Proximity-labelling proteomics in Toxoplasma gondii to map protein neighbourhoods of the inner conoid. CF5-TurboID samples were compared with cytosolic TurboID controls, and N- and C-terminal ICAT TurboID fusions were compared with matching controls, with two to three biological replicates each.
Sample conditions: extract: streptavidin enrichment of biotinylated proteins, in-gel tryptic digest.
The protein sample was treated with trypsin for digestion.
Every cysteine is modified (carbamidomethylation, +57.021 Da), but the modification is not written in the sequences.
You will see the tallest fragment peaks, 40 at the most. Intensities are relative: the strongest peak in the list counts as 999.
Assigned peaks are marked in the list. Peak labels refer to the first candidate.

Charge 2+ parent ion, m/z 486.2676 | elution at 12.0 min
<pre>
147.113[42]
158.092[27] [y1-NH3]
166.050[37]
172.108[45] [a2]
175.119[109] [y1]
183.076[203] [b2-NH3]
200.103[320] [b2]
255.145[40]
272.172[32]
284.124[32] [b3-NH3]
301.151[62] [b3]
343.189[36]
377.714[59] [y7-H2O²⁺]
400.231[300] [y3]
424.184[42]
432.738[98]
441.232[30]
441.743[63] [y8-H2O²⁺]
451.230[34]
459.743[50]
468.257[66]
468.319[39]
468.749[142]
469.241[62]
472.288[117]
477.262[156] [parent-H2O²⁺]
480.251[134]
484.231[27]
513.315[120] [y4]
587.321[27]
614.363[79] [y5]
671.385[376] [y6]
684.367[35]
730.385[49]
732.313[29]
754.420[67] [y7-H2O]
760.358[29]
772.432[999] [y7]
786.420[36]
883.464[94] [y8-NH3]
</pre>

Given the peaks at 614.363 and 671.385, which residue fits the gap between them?
The gap is 57.022, which matches glycine (G), residue mass 57.021.

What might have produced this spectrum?
AQTGTLPQR (prob. 0.98)

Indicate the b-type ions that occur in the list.
b2 and b3.